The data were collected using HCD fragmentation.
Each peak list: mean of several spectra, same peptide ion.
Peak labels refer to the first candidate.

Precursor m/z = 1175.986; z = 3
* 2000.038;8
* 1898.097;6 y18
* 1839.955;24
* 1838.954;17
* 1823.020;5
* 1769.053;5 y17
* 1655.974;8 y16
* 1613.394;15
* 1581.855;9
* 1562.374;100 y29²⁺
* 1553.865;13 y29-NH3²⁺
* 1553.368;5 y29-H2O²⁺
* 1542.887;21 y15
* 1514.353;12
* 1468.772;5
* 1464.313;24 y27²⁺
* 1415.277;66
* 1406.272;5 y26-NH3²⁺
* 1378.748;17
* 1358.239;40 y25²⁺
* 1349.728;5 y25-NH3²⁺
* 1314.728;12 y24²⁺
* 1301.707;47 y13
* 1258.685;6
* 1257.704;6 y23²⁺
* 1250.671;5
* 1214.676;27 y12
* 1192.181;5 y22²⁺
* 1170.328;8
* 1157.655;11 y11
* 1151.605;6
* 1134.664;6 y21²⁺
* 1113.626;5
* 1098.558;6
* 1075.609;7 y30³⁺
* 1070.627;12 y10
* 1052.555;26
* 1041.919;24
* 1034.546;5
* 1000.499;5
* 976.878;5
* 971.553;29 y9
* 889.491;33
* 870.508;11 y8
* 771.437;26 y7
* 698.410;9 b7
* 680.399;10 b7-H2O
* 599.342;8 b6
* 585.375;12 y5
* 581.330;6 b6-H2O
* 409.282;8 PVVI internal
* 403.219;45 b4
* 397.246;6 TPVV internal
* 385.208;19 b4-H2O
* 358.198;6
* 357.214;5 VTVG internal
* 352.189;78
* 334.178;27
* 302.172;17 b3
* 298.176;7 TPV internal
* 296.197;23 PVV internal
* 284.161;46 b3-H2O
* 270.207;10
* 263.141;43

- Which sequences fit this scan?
  * STLTPVVISNMDEIKELIKLSGSVTVGETPVIR	0.99